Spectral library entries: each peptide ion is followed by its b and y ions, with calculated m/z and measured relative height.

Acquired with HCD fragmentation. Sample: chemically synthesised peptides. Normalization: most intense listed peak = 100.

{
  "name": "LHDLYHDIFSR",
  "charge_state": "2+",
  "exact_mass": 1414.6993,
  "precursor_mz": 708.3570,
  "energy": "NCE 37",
  "Mz": [251.150, 366.177, 1165.564, 522.303, 774.389, 937.453, 1050.537, 637.330, 651.815, 175.119, 409.219, 387.698, 479.261, 262.151, 583.285, 642.325, 894.410, 469.230, 447.709, 1302.623, 525.772, 1007.495, 621.301, 779.383],
  "h": [100, 94, 72, 71, 52, 47, 46, 33, 28, 20, 13, 12, 11, 8, 8, 8, 5, 5, 4, 2, 2, 1, 1, 1],
  "ann": ["b2", "b3", "y9", "y4", "y6", "y7", "y8", "y5", "y10++", "y1", "y3", "y6++", "b4", "y2", "y9++", "b5", "b7", "y7++", "b7++", "y10", "y8++", "b8", "b10++", "b6"]
}

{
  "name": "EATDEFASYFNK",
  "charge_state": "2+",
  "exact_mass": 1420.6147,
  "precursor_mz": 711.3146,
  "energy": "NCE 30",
  "Mz": [729.357, 658.320, 876.425, 408.224, 261.156, 201.087, 571.287, 1005.468, 147.113, 1120.495, 1221.542, 302.135, 546.204],
  "h": [100, 76, 74, 55, 48, 47, 38, 35, 34, 33, 30, 10, 6],
  "ann": ["y6", "y5", "y7", "y3", "y2", "b2", "y4", "y8", "y1", "y9", "y10", "b3", "b5"]
}

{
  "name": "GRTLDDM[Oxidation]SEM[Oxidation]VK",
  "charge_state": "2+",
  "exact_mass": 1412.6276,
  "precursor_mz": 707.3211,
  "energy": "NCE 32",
  "Mz": [658.315, 543.289, 147.113, 1021.425, 246.181, 393.217, 805.351, 1168.461, 584.734, 892.383, 1267.529, 871.354, 756.327, 511.216, 609.291, 214.130, 403.179, 446.695, 522.259, 315.178, 428.262, 986.381],
  "h": [100, 79, 70, 63, 51, 31, 25, 24, 13, 13, 13, 12, 12, 11, 11, 10, 9, 9, 6, 5, 5, 4],
  "ann": ["b6", "b5", "y1", "b9", "y2", "y3", "b7", "b10", "b10++", "b8", "b11", "y7", "y6", "b9++", "y5", "b2", "b7++", "b8++", "y4", "b3", "b4", "y8"]
}

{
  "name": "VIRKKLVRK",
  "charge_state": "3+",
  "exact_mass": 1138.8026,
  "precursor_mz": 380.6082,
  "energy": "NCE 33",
  "Mz": [520.874, 515.366, 402.282, 464.332, 313.229, 369.261, 497.356],
  "h": [100, 49, 34, 25, 25, 17, 17],
  "ann": ["y8++", "y4", "y3", "y7++", "b5++", "b3", "b4"]
}

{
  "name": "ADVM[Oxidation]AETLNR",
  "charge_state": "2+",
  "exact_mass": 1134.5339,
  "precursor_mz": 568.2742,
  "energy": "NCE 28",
  "Mz": [703.373, 850.409, 632.336, 475.242, 503.294, 286.140, 425.708, 433.175, 289.162, 187.071, 402.246, 504.212, 175.119, 949.477, 532.756, 633.255, 1064.504, 734.303, 847.387, 316.672],
  "h": [100, 50, 46, 42, 35, 31, 31, 22, 11, 11, 11, 8, 7, 6, 2, 2, 1, 1, 1, 1],
  "ann": ["y6", "y7", "y5", "y8++", "y4", "b3", "y7++", "b4", "y2", "b2", "y3", "b5", "y1", "y8", "y9++", "b6", "y9", "b7", "b8", "y5++"]
}